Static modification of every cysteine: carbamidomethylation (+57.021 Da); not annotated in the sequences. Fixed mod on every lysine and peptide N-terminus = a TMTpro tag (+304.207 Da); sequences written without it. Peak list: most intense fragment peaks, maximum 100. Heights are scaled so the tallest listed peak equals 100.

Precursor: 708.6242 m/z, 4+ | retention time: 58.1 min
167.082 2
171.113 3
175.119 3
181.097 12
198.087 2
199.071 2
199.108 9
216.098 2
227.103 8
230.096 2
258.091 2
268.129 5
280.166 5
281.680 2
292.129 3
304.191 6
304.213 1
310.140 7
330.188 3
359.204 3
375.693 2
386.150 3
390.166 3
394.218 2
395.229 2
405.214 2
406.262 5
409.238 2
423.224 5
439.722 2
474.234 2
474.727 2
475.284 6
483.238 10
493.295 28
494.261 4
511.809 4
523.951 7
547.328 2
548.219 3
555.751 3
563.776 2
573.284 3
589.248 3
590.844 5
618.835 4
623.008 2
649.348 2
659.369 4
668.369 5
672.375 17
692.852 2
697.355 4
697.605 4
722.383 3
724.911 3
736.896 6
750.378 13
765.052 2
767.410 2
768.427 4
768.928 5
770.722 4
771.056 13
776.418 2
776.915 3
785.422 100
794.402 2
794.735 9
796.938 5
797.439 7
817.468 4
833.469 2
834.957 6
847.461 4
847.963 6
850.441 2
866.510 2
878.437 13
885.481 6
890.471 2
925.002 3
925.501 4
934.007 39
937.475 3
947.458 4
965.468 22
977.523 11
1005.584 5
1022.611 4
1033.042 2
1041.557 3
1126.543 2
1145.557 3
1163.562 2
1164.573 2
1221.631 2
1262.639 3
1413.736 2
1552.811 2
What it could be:
1) TSPCQSPTVPEYSAPSLPIRPSR (prob. 0.99)
Modified residues: only the fixed ones
Error: +2.4 ppm
Intensity explained: 68%
Cleavages seen: 15 of 22
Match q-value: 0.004
Taxon: Mus musculus
Identified fragments:
171.113	int. PT-CO
175.119	y1
181.097	int. PT-H2O
198.087	int. QS-H2O
199.108	int. PT
216.098	int. QS
227.103	int. PE
230.096	int. PC-CO
258.091	int. PC
359.204	y3
386.150	int. PCQ
390.166	int. PEY
395.229	int. PTVP
406.262	b1
475.284	b2-H2O
493.295	b2
511.809	y9²⁺
523.951	y14³⁺
547.328	y10²⁺
590.844	y11²⁺
623.008	y17³⁺
672.375	y12²⁺
722.383	a4
736.896	y13²⁺
750.378	b4
776.418	y14-H2O²⁺
776.915	y14-NH3²⁺
785.422	y14²⁺
834.957	y15²⁺
850.441	a5
878.437	b5
885.481	y16²⁺
925.002	y17-H2O²⁺
925.501	y17-NH3²⁺
934.007	y17²⁺
937.475	a6
947.458	b6-H2O
965.468	b6
977.523	y18²⁺
1005.584	y9-NH3
1022.611	y9
1033.042	y19-NH3²⁺
1041.557	y19²⁺
1145.557	b8-H2O
1163.562	b8
1164.573	b8 iso1
1262.639	b9
1552.811	y14-NH3

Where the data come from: The sample material stems from Mus musculus. Sample conditions: extract: streptavidin-enriched biotinylated proteins; fraction: fraction 9. The proteins were cleaved with trypsin. Acquired with HCD fragmentation.